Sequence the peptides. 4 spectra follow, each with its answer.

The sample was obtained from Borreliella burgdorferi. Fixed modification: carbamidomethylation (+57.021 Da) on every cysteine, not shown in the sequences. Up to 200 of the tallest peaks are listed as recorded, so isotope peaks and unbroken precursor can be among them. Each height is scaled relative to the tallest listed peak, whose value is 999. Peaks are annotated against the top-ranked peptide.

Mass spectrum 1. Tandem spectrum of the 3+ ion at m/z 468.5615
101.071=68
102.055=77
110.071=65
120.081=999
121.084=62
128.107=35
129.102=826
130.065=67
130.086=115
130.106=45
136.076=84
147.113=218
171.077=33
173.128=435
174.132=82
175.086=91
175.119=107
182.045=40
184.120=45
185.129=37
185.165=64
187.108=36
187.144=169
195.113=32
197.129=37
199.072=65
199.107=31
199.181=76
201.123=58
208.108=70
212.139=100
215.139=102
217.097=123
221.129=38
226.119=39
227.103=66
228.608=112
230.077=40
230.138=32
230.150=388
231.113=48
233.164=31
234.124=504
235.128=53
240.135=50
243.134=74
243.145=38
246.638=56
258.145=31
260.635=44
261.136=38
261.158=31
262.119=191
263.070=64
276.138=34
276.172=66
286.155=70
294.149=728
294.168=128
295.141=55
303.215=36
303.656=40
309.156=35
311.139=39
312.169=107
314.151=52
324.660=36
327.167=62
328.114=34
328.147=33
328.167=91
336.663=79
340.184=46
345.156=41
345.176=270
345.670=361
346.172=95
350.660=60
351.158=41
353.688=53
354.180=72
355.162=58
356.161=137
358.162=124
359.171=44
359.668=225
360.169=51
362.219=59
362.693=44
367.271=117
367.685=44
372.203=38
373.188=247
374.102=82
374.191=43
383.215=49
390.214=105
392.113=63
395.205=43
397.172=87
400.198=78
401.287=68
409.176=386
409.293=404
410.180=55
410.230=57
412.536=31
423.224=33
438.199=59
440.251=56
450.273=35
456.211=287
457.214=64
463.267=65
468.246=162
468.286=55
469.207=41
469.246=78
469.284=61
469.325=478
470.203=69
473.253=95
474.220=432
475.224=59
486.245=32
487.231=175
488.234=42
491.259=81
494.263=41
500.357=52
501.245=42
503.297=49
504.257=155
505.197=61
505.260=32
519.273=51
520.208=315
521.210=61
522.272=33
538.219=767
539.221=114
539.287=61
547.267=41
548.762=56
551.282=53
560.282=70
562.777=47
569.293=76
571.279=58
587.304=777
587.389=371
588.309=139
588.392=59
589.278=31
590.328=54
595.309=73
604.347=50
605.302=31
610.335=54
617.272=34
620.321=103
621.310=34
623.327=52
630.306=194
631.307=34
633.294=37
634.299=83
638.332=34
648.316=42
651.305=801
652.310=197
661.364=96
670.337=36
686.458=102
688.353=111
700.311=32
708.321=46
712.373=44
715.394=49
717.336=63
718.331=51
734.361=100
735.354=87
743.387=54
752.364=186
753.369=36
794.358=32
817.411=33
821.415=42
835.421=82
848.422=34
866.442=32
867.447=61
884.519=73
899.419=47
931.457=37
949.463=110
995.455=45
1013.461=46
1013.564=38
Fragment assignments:
y1	147.113
y2	294.149
y3	409.176
y4	538.219
y7	899.419
y8	1013.461
y9++	571.279
b2	262.119
b3	390.214
b4	504.257
y1-H2O	129.102
y1-NH3	130.086
y2-CH4SO	230.150
y2-H2O	276.138
y3-CH4SO	345.176
y4-CH4SO	474.220
y4-H2O	520.208
y5-CH4SO	587.304
y6-CH4SO	688.353
y7-CH4SO	835.421
y8-CH4SO	949.463
y8-H2O	995.455
y9-CH4SO++	539.287
b3-H2O	372.203
b3-NH3	373.188
b4-H2O	486.245
b4-NH3	487.231
b5-NH3	634.299
b6-H2O	734.361
b6-NH3	735.354
b6-H2O++	367.685
a2	234.124
a3	362.219
internal-LED	358.162
internal-EDM(+15.99)-H2O	374.102
internal-EDM(+15.99)	392.113
internal-KNFT	491.259
internal-LEDM(+15.99)	505.197
immonium E	102.055
immonium F	120.081
immonium F iso1	121.084
y1-H2O iso1	130.106
a2 iso1	235.128
internal-LED iso1	359.171
b3-NH3 iso1	374.191
y3 iso1	410.180
y4-CH4SO iso1	475.224
b4-NH3 iso1	488.234
b4 iso1	505.260
y4-H2O iso1	521.210
y4 iso1	539.221
y5-CH4SO iso1	588.309
Sequence: NFKNFTLEDM(+15.99)K at M+1
Confidence in the match: firm
Calculated monoisotopic mass: 1401.6599 Da

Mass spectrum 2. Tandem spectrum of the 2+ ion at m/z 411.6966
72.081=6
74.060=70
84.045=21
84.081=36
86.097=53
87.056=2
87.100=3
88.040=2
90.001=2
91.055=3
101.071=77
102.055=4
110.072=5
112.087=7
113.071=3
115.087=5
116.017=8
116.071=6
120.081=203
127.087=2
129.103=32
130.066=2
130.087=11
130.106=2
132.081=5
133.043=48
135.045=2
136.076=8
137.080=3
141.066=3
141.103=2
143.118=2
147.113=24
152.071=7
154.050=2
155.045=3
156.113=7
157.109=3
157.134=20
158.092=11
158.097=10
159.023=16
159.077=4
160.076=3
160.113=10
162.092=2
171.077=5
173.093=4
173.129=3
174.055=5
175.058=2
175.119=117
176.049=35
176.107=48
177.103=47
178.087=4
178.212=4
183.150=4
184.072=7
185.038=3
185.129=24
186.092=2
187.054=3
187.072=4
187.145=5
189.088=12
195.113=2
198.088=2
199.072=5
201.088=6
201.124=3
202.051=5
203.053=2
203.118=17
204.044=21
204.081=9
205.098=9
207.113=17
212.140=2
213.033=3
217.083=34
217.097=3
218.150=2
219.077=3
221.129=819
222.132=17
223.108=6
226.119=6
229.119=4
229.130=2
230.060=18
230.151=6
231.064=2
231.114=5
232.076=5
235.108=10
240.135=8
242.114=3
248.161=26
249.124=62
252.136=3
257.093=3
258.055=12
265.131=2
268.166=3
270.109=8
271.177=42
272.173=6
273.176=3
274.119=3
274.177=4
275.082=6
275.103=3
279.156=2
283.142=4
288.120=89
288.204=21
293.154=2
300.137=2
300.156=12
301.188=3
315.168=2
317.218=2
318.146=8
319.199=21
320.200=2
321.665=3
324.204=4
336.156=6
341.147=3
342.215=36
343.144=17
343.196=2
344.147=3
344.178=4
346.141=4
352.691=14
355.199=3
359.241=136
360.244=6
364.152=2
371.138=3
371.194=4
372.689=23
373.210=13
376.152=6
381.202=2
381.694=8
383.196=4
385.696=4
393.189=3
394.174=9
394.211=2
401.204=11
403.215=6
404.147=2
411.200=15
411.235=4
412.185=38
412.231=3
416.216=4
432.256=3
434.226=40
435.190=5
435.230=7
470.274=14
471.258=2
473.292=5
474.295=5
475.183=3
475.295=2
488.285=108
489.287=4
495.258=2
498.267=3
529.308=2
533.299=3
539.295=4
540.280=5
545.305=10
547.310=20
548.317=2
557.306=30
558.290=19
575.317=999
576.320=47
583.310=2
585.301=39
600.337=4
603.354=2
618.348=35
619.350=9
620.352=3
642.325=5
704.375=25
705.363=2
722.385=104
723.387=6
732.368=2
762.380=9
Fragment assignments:
y1	175.119
y2	288.204
y3	359.241
y4	488.285
y5	575.317
y1-H2O	157.109
y1-NH3	158.092
y2-NH3	271.177
y3-NH3	342.215
y4-H2O	470.274
y4-NH3	471.258
y5-H2O	557.306
y5-NH3	558.290
y5-H2O++	279.156
a2	217.083
internal-AI-CO	157.134
internal-EA-CO	173.093
internal-AI	185.129
internal-EA	201.088
internal-SEA-H2O	270.109
internal-SEA	288.120
internal-SEAI	401.204
immonium E-H2O	84.045
immonium L/I	86.097
immonium D	88.040
immonium E	102.055
immonium R-NH3	112.087
immonium L/I iso1	87.100
y3 iso1	360.244
y4 iso1	489.287
y5 iso1	576.320
Sequence: (+42.01)-DSSEAIR at M+3
Confidence in the match: good
Calculated monoisotopic mass: 818.3770 Da

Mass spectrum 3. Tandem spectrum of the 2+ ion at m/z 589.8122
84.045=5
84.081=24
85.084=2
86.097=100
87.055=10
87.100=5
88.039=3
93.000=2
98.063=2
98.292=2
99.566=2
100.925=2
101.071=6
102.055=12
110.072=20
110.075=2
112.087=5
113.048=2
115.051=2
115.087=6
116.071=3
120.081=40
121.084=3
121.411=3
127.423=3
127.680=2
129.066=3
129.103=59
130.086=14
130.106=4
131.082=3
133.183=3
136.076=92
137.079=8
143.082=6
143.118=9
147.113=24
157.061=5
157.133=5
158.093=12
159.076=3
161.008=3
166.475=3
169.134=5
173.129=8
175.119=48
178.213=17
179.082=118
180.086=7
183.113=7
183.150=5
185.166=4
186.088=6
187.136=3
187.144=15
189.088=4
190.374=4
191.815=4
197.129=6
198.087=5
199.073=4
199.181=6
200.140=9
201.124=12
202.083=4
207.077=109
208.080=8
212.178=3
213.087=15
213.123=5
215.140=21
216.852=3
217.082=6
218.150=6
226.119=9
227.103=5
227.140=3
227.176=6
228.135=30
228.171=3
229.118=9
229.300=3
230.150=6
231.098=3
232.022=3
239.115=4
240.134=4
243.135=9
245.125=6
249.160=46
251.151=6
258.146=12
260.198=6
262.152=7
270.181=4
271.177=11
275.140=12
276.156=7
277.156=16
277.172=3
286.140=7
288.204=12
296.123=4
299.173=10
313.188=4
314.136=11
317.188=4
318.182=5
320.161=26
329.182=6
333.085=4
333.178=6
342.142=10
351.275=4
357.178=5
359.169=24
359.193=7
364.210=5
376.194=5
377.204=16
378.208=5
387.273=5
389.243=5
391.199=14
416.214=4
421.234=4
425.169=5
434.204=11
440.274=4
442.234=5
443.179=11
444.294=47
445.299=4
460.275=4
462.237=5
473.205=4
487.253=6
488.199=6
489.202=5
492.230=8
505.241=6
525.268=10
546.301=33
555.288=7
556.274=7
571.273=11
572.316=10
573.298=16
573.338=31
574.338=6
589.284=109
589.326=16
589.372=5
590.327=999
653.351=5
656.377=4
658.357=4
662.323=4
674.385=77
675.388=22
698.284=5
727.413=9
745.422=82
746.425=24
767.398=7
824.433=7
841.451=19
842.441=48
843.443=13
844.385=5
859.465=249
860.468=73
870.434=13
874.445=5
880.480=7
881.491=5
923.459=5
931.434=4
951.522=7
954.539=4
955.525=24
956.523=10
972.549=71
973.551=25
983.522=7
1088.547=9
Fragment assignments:
y1	175.119
y2	288.204
y3	387.273
y4	444.294
y5	573.338
y6	674.385
y7	745.422
y8	859.465
y9	972.549
y1-NH3	158.093
y2-NH3	271.177
y6-H2O	656.377
y6-NH3++	329.182
y7-H2O	727.413
y7-H2O++	364.210
y8-H2O	841.451
y8-NH3	842.441
y8-H2O++	421.234
y9-H2O	954.539
y9-NH3	955.525
internal-NA	186.088
internal-IN-CO	200.140
internal-TE-H2O	213.087
internal-IN	228.135
internal-TE	231.098
internal-GVL	270.181
internal-EGV	286.140
internal-INA	299.173
immonium E-H2O	84.045
immonium L/I	86.097
immonium N	87.055
immonium E	102.055
immonium R-NH3	112.087
immonium Y	136.076
immonium L/I iso1	87.100
immonium Y iso1	137.079
y4 iso1	445.299
y5 iso1	574.338
y6 iso1	675.388
y7 iso1	746.425
y8-NH3 iso1	843.443
y8 iso1	860.468
y9-NH3 iso1	956.523
y9 iso1	973.551
Sequence: (+42.01)-YINATEGVLR at M+1
Confidence in the match: good
Calculated monoisotopic mass: 1176.6139 Da

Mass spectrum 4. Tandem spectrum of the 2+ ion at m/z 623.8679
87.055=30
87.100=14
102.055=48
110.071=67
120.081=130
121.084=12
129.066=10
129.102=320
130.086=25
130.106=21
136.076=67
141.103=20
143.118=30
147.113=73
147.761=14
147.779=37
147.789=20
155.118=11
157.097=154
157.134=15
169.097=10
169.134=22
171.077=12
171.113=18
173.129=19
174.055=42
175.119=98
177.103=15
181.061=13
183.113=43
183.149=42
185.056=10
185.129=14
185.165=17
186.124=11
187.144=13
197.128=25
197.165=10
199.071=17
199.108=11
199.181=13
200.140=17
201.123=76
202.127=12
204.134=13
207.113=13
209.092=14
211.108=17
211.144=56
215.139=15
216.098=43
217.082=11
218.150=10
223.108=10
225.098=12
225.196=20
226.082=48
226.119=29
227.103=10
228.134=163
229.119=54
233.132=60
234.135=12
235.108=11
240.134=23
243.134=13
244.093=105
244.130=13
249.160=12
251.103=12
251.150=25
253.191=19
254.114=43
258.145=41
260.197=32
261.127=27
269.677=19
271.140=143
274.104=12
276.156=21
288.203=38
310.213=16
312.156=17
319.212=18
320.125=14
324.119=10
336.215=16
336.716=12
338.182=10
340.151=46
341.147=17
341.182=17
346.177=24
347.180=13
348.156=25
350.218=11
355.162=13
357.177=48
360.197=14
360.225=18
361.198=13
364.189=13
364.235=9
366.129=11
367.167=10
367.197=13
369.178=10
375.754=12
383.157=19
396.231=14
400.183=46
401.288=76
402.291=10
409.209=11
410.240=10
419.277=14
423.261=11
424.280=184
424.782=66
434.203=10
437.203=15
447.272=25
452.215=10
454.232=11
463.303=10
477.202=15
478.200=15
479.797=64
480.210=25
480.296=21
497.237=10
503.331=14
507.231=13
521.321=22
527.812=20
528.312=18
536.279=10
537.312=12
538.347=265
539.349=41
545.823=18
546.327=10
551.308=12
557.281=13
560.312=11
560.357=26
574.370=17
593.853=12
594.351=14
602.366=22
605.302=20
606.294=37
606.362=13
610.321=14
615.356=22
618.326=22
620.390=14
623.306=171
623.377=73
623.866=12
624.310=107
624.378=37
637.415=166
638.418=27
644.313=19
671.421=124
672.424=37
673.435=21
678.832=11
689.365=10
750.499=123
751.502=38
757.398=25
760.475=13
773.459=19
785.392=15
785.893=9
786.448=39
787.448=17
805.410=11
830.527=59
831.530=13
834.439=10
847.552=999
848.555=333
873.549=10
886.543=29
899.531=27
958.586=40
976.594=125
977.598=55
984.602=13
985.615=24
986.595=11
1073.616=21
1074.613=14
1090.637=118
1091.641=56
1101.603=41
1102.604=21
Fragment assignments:
y1	175.119
y2	288.203
y3	401.288
y4	538.347
y5	637.415
y5++	319.212
y6	750.499
y6++	375.754
y7	847.552
y7++	424.280
y8	976.594
y9	1090.637
y9++	545.823
y4-NH3	521.321
y5-NH3	620.390
y7-NH3	830.527
y8-H2O	958.586
y8-H2O++	479.797
y9-NH3	1073.616
y9-NH3++	537.312
parent++	623.377
internal-PL-CO	183.149
internal-EP-CO	199.108
internal-EP-H2O	209.092
internal-PL	211.144
internal-NE-CO	216.098
internal-NE-H2O	226.082
internal-EP	227.103
internal-NE	244.093
internal-HL	251.150
internal-PLV	310.213
internal-NEP	341.147
internal-LVH	350.218
internal-HLI	364.235
internal-PLVH	447.272
internal-NEPL	454.232
internal-LVHL	463.303
internal-PLVHL	560.357
internal-PLVHLI	673.435
immonium N	87.055
immonium E	102.055
immonium H	110.071
y3 iso1	402.291
y7++ iso1	424.782
y8-H2O++ iso1	480.296
y4 iso1	539.349
y9++ iso1	546.327
y5 iso1	638.418
y6 iso1	751.502
y7-NH3 iso1	831.530
y7 iso1	848.555
y8 iso1	977.598
y9-NH3 iso1	1074.613
y9 iso1	1091.641
Sequence: (+42.01)-LNEPLVHLIR at M+1
Confidence in the match: good
Calculated monoisotopic mass: 1244.7241 Da